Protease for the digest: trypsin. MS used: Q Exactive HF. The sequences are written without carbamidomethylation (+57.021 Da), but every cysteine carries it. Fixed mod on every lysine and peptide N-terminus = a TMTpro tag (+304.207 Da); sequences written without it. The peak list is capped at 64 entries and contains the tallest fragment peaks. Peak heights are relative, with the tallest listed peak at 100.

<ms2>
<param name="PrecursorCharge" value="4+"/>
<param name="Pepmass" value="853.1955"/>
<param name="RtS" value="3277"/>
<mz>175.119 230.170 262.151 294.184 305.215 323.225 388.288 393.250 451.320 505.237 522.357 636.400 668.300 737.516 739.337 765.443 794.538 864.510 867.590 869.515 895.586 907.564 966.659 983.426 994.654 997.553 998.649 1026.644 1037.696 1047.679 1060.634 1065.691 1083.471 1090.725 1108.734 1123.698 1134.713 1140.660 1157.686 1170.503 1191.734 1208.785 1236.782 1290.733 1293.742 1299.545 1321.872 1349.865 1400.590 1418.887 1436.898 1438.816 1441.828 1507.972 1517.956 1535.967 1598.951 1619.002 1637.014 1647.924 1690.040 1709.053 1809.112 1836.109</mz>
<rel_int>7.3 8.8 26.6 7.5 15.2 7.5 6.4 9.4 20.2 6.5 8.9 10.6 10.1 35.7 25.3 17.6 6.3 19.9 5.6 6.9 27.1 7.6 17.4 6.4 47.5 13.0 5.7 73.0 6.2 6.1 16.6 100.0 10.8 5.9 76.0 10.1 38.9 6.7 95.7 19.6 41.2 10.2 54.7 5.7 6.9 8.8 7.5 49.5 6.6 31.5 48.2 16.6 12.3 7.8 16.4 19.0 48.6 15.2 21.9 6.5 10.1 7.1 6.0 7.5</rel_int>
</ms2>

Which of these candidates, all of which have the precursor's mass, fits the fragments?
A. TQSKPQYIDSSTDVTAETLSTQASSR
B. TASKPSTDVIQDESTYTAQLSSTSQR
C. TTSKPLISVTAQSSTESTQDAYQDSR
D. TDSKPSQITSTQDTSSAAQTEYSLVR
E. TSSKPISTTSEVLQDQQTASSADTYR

The answer is C, TTSKPLISVTAQSSTESTQDAYQDSR. Ion matches (b and y): 3 for A, 1 for B, 17 for C, 1 for D and 2 for E.

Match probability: 0.99
Matched peaks: 175.119 is y1 +R, 262.151 is y2 +S, 505.237 is y4 +QD, 668.300 is y5 +Y, 739.337 is y6 +A, 1083.471 is y9 +TQD, 1170.503 is y10 +S, 1299.545 is y11 +E, 1400.590 is y12 +T, 1026.644 is b4, 1123.698 is b5 +P, 1236.782 is b6 +L, 1349.865 is b7 +I, 1436.898 is b8 +S, 1535.967 is b9 +V, 1637.014 is b10 +T, 1836.109 is b12 +AQ, 1418.887 is b8-18, 1517.956 is b9-18, 1619.002 is b10-18, 1690.040 is b11-18, 998.649 is a4, 1208.785 is a6, 1321.872 is a7, 1507.972 is a9, 305.215 is tag ion